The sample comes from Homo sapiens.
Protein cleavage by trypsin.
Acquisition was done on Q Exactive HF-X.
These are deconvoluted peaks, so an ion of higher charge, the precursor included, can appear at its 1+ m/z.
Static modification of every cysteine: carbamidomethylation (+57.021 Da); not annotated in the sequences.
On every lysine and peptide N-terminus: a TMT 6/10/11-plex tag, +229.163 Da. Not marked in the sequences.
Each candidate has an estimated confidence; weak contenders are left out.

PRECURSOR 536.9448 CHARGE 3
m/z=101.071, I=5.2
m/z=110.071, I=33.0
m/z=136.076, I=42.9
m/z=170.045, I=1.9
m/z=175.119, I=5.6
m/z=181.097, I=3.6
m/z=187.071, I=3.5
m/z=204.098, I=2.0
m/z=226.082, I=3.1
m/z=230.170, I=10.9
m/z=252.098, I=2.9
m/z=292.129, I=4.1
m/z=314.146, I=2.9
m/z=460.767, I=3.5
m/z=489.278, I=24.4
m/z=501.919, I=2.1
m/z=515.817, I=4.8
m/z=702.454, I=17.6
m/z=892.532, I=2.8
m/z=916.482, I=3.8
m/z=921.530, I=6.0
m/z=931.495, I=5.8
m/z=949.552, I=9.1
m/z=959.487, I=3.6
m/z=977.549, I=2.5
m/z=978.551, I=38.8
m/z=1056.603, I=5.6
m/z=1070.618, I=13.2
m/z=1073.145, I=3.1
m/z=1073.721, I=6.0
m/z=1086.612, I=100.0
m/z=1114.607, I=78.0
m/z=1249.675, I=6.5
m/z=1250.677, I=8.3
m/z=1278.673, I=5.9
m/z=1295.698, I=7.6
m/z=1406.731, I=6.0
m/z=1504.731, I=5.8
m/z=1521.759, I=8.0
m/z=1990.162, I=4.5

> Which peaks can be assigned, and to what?
Imm-Q at 101.071; Imm-H at 110.071; Imm-Y at 136.076; y2-NH3 at 187.071; y2 at 204.098; tag ion at 230.170; int YQ at 292.129; y3-H2O at 314.146; b4^2 at 460.767; b5^2 at 489.278; b2 at 702.454; a5 at 949.552; b5 at 977.549; a6 at 1086.612; b6 at 1114.607

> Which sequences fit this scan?
KDMSGHYQNA, high

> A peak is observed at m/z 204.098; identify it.
Identity of m/z 204.098: y2 - the last 2 residues (NA), charge 1+.